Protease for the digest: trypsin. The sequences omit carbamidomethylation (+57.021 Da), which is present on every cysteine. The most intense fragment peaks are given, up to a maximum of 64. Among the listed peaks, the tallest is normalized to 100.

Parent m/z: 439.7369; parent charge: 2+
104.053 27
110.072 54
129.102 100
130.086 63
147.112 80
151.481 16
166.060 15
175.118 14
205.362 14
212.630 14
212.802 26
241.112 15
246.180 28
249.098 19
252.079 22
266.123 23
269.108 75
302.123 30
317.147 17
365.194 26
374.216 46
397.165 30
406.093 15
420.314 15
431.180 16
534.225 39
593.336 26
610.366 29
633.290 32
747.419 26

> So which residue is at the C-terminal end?
Lysine, written K.

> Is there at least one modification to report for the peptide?
No, there is none to report.

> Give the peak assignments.
129.102: y1-H2O
147.112: y1
269.108: b2
130.086: y1-NH3
110.072: imm(H)
374.216: y6(2+)
534.225: b4
633.290: b5
397.165: b3
610.366: y5
246.180: y2
104.053: imm(M)
593.336: y5-NH3
747.419: y6
365.194: int(QHV)
266.123: int(HQ)
317.147: b5(2+)
241.112: a2

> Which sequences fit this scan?
1. MHQHVVK - very high, 99%

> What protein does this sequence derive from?
Type 1 phosphatidylinositol 4,5-bisphosphate 4-phosphatase (Pip4p1, Q3TWL2), residues 104 to 110.

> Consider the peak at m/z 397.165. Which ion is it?
The peak at m/z 397.165 belongs to b3, i.e. the first 3 residues (MHQ), charge 1+.

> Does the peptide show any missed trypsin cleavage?
There are none.